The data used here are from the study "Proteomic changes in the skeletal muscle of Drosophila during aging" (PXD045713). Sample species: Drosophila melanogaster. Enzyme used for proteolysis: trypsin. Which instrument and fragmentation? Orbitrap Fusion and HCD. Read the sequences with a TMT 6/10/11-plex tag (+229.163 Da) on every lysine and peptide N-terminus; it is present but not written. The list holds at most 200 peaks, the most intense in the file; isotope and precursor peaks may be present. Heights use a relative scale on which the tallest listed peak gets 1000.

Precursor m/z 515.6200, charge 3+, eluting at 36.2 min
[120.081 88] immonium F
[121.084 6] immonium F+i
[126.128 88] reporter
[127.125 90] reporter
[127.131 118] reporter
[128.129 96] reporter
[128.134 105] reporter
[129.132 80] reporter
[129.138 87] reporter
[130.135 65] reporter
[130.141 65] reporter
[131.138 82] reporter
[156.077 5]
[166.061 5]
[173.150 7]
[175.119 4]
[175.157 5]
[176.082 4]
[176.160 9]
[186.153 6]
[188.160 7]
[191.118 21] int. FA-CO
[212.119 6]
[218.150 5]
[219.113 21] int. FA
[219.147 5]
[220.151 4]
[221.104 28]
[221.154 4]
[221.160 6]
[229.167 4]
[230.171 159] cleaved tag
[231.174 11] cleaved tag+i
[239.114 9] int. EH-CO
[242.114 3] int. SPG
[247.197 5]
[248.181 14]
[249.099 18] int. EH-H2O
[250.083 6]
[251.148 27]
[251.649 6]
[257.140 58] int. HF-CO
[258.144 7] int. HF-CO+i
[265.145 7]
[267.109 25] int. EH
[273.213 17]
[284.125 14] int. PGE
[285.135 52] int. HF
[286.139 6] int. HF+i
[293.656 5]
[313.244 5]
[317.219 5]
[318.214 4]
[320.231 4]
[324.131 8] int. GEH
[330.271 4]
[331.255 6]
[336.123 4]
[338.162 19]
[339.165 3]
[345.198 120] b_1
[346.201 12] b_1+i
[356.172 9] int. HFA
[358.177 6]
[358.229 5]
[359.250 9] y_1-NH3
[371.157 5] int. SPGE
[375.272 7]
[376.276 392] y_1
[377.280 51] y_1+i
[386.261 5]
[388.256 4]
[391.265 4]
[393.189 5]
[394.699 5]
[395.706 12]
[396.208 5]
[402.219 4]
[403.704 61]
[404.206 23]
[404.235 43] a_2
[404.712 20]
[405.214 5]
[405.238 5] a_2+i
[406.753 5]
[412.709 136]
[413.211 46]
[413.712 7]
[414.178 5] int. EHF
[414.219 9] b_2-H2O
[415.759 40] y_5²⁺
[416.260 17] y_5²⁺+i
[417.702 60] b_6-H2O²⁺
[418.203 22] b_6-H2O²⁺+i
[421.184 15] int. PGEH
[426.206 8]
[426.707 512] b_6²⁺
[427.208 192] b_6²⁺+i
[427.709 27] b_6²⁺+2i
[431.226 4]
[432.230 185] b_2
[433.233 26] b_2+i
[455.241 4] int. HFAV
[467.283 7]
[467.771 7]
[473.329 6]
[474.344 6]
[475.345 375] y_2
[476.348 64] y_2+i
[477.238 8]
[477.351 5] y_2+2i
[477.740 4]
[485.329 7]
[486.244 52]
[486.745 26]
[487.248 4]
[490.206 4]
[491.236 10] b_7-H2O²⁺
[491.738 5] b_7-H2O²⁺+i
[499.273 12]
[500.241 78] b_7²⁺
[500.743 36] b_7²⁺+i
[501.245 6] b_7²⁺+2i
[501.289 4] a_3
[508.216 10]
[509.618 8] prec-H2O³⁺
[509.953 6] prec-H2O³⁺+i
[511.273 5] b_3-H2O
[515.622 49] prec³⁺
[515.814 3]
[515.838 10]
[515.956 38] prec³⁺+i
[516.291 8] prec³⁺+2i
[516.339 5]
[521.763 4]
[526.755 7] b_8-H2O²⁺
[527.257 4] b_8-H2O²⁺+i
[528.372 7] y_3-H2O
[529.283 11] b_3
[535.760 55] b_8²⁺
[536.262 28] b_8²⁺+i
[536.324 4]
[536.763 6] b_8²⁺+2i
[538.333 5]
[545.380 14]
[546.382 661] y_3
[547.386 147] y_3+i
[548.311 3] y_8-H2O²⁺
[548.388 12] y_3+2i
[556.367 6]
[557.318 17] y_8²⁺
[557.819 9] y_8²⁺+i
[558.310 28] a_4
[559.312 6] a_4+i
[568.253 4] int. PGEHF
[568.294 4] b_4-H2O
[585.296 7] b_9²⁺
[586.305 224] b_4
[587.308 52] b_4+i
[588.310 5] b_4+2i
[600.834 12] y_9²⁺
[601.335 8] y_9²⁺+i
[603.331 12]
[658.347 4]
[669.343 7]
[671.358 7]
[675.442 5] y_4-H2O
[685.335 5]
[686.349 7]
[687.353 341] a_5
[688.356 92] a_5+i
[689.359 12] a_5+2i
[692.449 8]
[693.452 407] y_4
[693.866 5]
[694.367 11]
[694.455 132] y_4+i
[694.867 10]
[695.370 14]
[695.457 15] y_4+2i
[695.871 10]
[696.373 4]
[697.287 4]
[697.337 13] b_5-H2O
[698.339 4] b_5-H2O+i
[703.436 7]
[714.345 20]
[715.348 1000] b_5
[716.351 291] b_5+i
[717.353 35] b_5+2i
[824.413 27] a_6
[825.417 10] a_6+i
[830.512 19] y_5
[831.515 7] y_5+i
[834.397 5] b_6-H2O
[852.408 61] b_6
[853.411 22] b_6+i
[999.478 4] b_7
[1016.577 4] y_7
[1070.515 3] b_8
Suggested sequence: DSPGEHFAVK
Match confidence: 0.99
Modified residues: only the fixed ones
Formula: C64[13C]8H111N15[15N]2O20
Calculated monoisotopic mass: 1543.8400 Da
Mass error: -1.2 ppm
Matched intensity: 89%
Bonds covered: 9 of 9
From protein: Calcium/calmodulin-dependent protein kinase type 1 (CaMKI, Q7JMV3)
Protein positions: 52-61
Protein's organism: Drosophila melanogaster
Measured neutral mass: 1543.838 Da